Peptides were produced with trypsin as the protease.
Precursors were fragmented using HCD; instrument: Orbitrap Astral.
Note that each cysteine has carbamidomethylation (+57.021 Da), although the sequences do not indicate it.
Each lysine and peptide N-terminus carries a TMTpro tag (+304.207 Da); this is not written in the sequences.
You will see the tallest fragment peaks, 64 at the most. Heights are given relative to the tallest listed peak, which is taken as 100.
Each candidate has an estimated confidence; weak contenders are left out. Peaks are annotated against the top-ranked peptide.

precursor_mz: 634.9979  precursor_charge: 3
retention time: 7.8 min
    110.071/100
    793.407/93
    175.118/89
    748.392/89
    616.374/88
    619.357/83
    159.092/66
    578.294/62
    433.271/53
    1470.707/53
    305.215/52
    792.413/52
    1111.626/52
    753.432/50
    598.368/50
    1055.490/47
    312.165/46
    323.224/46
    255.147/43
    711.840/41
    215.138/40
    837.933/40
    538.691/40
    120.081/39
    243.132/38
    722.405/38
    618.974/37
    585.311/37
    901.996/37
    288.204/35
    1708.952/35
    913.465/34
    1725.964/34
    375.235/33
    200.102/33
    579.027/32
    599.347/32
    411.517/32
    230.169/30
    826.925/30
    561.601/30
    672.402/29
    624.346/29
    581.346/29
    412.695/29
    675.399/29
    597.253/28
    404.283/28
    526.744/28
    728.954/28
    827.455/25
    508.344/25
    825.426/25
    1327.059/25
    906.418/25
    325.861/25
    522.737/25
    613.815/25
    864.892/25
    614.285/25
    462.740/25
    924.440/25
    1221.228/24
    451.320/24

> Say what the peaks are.
175.12 [y1], 288.20 [y2], 375.24 [y3], 616.37 [y5], 753.43 [y6], 913.47 [y7], 578.29 [y9^2], 1470.71 [y11], 433.27 [b1], 619.36 [b2], 748.39 [b3], 598.37 [y5-H2O], 599.35 [y5-NH3], 110.07 [immonium H], 159.09 [immonium W], 305.22 [whole tag]

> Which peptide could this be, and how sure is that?
QWEELCHQLSLR
Assignment confidence: firm, 99%

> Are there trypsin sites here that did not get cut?
It has none.

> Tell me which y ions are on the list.
y1, y2, y3, y5, y6, y7, y9 and y11.

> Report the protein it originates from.
Nesprin-1 (SYNE1, Q8NF91), residues 7760 to 7771.